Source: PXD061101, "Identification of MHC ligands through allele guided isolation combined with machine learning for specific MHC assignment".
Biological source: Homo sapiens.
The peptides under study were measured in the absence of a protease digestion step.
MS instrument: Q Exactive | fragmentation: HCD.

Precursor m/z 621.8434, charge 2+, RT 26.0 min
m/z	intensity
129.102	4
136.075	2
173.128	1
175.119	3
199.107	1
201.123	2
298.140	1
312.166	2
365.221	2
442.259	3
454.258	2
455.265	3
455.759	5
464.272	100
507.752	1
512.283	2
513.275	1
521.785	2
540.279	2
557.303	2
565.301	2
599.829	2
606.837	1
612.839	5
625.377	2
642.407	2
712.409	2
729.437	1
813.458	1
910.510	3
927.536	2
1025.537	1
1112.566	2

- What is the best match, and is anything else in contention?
  ISDPTSPLRTR
Chance of being right: 99%
Could also be: n/a

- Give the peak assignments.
  173.13 is a2, 175.12 is y1, 199.11 is int(PT), 201.12 is b2, 298.14 is b3-H2O, 365.22 is y6++, 455.27 is y8-H2O++, 455.76 is y8-NH3++, 464.27 is y8++, 513.28 is y9-NH3++, 521.79 is y9++, 565.30 is y10++, 612.84 is p-H2O++, 625.38 is y5-NH3, 642.41 is y5, 712.41 is y6-NH3, 729.44 is y6, 813.46 is y7-NH3, 910.51 is y8-NH3, 927.54 is y8, 1025.54 is y9-NH3, 1112.57 is y10-NH3

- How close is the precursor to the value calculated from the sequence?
  Taking 621.8437 as the calculated m/z, the error equals -0.4 ppm.

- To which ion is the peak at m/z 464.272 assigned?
  m/z 464.272 is assigned as y8++, that is, the last 8 residues (PTSPLRTR), charge 2+.